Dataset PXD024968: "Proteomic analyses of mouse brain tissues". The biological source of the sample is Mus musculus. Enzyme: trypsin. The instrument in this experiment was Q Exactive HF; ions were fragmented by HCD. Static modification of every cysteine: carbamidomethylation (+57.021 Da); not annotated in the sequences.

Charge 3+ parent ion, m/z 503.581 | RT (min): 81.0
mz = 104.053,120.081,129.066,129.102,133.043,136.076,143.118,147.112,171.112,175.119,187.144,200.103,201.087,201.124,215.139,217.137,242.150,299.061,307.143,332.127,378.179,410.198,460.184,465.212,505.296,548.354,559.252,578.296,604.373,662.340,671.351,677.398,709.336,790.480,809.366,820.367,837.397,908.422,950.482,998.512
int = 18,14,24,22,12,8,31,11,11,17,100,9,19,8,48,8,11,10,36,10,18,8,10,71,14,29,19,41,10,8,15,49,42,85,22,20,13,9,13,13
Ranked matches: {"GAAEMVLQMISACK": "99%"}
PTMs: only the fixed ones; Elemental formula: C62H109N17O20S3; Calculated mass: 1507.7197 Da; Intensity explained: 42%; Bond coverage: 11 of 13; Species: Mus musculus; Precursor neutral mass: 1507.721 Da; Residues the ladder does not order: G1-A2, E4-M5
Marked peaks: 104.05 is imm(M), 129.07 is b2, 129.10 is y1-H2O, 133.04 is imm(C(cam)), 147.11 is y1, 200.10 is b3, 307.14 is y2, 332.13 is internal AEM, 378.18 is y3, 410.20 is y7-H2O(2+), 460.18 is b5, 465.21 is y4, 559.25 is b6, 578.30 is y5, 709.34 is y6, 820.37 is y7-NH3, 837.40 is y7, 950.48 is y8